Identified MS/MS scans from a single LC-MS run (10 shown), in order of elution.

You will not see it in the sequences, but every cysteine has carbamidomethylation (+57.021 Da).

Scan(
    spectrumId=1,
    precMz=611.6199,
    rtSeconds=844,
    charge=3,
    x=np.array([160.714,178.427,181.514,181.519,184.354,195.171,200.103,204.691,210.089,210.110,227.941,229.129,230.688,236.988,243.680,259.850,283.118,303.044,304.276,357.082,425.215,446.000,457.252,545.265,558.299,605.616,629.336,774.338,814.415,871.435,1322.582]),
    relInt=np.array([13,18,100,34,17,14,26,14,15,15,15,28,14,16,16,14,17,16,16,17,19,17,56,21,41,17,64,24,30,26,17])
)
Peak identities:
457.252 y5
229.129 y5++
558.299 y6
629.336 y7
814.415 y10
871.435 y11
200.103 b2
774.338 b10
605.616 parent-H2O+++
Candidate peptides:
1. AQSSGGASGATSGGGAATPGGAR (prob. 0.90)
Intensity explained: 41%
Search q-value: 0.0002
From protein: Uncharacterized protein (CHLRE_01g046324v5, A0A2K3E7R8)

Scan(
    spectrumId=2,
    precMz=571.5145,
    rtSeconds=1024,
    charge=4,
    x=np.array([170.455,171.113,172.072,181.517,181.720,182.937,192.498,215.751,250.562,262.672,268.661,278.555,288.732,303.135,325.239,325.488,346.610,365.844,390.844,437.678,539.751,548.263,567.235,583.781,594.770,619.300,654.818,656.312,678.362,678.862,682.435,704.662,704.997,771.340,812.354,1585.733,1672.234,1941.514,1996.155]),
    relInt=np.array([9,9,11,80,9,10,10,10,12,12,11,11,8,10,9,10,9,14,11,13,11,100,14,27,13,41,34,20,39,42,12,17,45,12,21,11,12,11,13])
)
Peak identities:
656.312 y5
771.340 y6
548.263 y9++
365.844 y9+++
583.781 y10++
619.300 y11++
654.818 y12++
704.662 y19+++
172.072 b2
812.354 b8
594.770 b12++
539.751 y9-NH3++
Candidate peptides:
1. GNPKQGDDYAAAPNIDHSQER (prob. 0.90)
Intensity explained: 42%
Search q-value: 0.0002
From protein: Alpha-amylase (CHLRE_08g362450v5, A0A2K3DGK5)

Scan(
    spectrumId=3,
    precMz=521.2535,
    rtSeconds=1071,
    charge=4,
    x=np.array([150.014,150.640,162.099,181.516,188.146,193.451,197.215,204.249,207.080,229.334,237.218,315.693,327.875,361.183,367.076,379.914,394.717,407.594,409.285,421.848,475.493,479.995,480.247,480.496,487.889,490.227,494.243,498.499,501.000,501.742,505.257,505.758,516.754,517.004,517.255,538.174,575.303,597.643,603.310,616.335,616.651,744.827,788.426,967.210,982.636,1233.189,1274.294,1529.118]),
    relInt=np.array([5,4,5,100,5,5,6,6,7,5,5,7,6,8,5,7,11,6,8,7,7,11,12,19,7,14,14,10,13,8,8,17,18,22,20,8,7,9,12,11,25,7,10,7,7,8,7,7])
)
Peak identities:
361.183 y3
490.227 y4
603.310 y5
788.426 y7
394.717 y7++
616.335 y12++
597.643 y17+++
616.651 y18+++
207.080 a2
505.257 parent-CH4SO++++
516.754 parent-H2O++++
517.004 parent-NH3++++
517.255 parent-NH3++++ isotope
Candidate peptides:
1. M(ox)SGGDHLHSGTVVGKLEGER (prob. 0.90)
Intensity explained: 32%
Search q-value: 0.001
From protein: Ribulose bisphosphate carboxylase large chain (rbcL, P00877)

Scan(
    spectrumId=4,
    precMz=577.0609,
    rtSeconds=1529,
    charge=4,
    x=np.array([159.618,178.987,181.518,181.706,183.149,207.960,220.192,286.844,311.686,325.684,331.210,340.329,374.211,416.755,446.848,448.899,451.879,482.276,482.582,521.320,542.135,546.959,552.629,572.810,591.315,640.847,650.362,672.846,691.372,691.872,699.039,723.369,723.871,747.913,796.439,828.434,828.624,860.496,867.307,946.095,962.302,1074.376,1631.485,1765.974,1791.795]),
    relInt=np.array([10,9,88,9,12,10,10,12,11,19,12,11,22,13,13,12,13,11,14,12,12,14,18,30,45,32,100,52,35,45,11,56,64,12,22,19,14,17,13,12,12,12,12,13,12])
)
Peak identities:
591.315 y10++
672.846 y11++
448.899 y11+++
723.369 y12++
482.582 y12+++
828.434 y14++
552.629 y14+++
521.320 b5
650.362 b6
325.684 b6++
374.211 b7++
860.496 b8
640.847 y11-CH4SO++
691.372 y12-CH4SO++
796.439 y14-CH4SO++
572.810 parent-NH3++++
691.872 y12-CH4SO++ isotope
723.871 y12++ isotope
Candidate peptides:
1. APRPVEPLTYTHRPGPM(ox)ITR (prob. 0.90)
Intensity explained: 61%
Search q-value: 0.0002
From protein: Uncharacterized protein (CHLRE_12g545850v5, A8IY81)

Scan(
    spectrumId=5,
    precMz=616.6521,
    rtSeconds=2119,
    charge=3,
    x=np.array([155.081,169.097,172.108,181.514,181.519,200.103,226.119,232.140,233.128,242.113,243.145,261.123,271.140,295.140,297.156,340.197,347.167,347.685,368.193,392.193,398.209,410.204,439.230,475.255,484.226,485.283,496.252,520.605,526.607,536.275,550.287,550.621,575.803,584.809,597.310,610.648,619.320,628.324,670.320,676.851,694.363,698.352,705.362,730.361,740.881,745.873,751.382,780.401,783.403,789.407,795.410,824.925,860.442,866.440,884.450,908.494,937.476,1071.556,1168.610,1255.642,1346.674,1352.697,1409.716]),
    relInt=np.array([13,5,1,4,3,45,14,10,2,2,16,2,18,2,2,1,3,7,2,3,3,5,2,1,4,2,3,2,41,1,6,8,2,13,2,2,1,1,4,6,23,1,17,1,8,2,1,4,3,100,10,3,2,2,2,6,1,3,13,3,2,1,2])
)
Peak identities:
232.140 y2
347.167 y3
484.226 y4
597.310 y5
694.363 y6
347.685 y6++
795.410 y7
398.209 y7++
908.494 y8
1071.556 y9
1168.610 y10
584.809 y10++
1255.642 y11
628.324 y11++
1352.697 y12
676.851 y12++
1409.716 y13
705.362 y13++
740.881 y14++
789.407 y15++
824.925 y16++
550.287 y16+++
860.442 y17++
200.103 b3
271.140 b4
368.193 b5
439.230 b6
496.252 b7
575.803 y10-H2O++
619.320 y11-H2O++
780.401 y15-H2O++
172.108 a3
243.145 a4
340.197 a5
610.648 parent-H2O+++
155.081 int(GP)
169.097 int(AP)
226.119 int(PAG)
233.128 int(PY-CO)
242.113 int(GPS)
261.123 int(PY)
297.156 int(APAG)
410.204 int(PAGPS)
475.255 int(PYLT)
550.621 y16+++ isotope
Candidate peptides:
1. GAAAPAGPSPYLTPLHDGR (prob. 0.99)
Intensity explained: 84%
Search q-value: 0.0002
From protein: VIT domain-containing protein (CHLRE_06g297800v5, A0A2K3DQQ3)

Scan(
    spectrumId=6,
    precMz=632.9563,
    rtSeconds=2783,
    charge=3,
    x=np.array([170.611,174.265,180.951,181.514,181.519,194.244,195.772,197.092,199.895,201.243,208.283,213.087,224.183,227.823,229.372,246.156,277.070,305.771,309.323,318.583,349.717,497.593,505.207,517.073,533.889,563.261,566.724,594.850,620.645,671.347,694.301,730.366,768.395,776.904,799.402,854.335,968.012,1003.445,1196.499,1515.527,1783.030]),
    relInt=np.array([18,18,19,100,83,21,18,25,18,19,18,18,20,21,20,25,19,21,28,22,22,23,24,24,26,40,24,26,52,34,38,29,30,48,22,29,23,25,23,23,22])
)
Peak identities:
246.156 y2
563.261 y5
694.301 y6
854.335 y7
730.366 b7
Candidate peptides:
1. GRLTACALEACMMADAR (prob. 0.90)
Intensity explained: 14%
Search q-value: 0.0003
From protein: Uncharacterized protein (CHLRE_02g100950v5, A0A2K3E2A8)

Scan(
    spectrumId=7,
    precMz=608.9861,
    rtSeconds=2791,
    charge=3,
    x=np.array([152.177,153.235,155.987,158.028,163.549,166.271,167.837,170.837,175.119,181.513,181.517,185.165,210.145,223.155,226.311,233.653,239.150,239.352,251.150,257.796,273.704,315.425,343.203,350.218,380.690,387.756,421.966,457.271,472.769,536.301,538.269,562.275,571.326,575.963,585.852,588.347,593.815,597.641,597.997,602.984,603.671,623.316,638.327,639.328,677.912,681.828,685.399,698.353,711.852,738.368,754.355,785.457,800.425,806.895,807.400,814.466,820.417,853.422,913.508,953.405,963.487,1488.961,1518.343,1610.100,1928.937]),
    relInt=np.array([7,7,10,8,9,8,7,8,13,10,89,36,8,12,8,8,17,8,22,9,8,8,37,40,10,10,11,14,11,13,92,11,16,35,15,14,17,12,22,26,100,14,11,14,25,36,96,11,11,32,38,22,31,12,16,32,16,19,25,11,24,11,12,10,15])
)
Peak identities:
175.119 y1
639.328 y5
754.355 y6
853.422 y7
681.828 y12++
738.368 y13++
806.895 y14++
538.269 y14+++
575.963 y15+++
350.218 b3
536.301 b10++
593.815 b11++
185.165 a2
602.984 parent-H2O+++
807.400 y14++ isotope
Candidate peptides:
1. VLHLSVADHVDMLYGR (prob. 0.90)
Intensity explained: 32%
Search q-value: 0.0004
From protein: FAD-binding FR-type domain-containing protein (CHLRE_09g401515v5, A0A2K3DF08)
Another precursor seems to contribute: VIKDGSTLVLDPTAQLR, charge 3, m/z 609.35; its peaks: y5 588.347, y6 685.399, y7 800.425, b8 814.466, y8 913.508

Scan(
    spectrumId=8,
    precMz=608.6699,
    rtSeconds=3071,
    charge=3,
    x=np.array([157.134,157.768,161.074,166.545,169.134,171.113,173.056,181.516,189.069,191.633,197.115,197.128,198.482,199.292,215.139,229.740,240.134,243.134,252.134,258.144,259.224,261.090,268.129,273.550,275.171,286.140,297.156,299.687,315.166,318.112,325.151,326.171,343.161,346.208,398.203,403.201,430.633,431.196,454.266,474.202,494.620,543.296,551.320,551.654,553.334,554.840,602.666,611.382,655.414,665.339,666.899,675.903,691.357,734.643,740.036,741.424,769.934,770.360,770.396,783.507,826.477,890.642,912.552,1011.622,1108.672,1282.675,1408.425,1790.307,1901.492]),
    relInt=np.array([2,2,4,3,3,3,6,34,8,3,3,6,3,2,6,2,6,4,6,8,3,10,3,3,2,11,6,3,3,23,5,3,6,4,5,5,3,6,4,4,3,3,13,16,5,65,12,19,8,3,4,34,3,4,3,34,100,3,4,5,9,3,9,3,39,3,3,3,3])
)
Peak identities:
275.171 y2
346.208 y3
655.414 y6
783.507 y7
912.552 y8
1011.622 y9
1108.672 y10
554.840 y10++
611.382 y11++
675.903 y12++
741.424 y13++
769.934 y14++
826.477 y15++
551.320 y15+++
173.056 b2
286.140 b3
343.161 b4
474.202 b5
666.899 y12-H2O++
268.129 b3-H2O
325.151 b4-H2O
258.144 a3
315.166 a4
602.666 parent-H2O+++
161.074 int(GM-CO)
169.134 int(PV-CO)
171.113 int(LG)
189.069 int(GM)
197.128 int(PV)
215.139 int(EI-CO)
243.134 int(EI)
261.090 int(ME)
318.112 int(GME)
326.171 int(PVE)
431.196 int(LGME)
454.266 int(PVEK)
553.334 int(PVEKV)
551.654 y15+++ isotope
Candidate peptides:
1. GDLGMEIPVEKVPLAQK (prob. 0.99)
Intensity explained: 79%
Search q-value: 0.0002
From protein: Pyruvate kinase (CHLRE_05g234700v5, A0A2K3DST4)

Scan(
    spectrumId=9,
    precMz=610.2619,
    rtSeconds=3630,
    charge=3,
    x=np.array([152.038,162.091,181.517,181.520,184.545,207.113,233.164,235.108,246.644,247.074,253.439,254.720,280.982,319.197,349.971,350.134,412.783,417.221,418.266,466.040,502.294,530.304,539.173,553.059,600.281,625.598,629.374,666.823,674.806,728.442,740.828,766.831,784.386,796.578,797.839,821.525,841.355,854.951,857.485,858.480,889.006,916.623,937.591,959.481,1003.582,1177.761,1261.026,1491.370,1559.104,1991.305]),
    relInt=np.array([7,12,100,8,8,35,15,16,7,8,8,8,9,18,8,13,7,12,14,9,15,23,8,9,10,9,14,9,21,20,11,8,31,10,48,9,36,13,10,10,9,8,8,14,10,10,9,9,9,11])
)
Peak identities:
319.197 y3
418.266 y4
959.481 y8
674.806 y11++
797.839 y13++
841.355 y14++
235.108 b2
350.134 b3
600.281 y10-H2O++
207.113 a2
Candidate peptides:
1. FSDMMEEMCHLVATK (prob. 0.99)
Intensity explained: 30%
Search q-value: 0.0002

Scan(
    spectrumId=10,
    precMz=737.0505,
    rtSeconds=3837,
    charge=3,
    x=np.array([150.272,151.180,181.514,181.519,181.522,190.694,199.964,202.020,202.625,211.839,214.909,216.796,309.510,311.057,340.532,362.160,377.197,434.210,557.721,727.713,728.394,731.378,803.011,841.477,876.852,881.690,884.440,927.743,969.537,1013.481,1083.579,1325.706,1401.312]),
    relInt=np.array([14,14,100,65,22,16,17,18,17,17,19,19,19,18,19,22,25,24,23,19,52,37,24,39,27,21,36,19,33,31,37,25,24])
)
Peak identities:
377.197 y3
884.440 y7
1013.481 y8
728.394 b6
841.477 b7
969.537 b8
1083.579 b9
1325.706 b11
434.210 y7-NH3++
731.378 parent-NH3+++
Candidate peptides:
1. IRLETDIQNLEQHLEAMR (prob. 0.90)
Intensity explained: 37%
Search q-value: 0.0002
From protein: Dynein regulatory complex protein 1 (DRC1, P0DL09)

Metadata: Taxon: Chlamydomonas reinhardtii. Proteins were digested with trypsin. MS/MS acquired on Orbitrap Eclipse.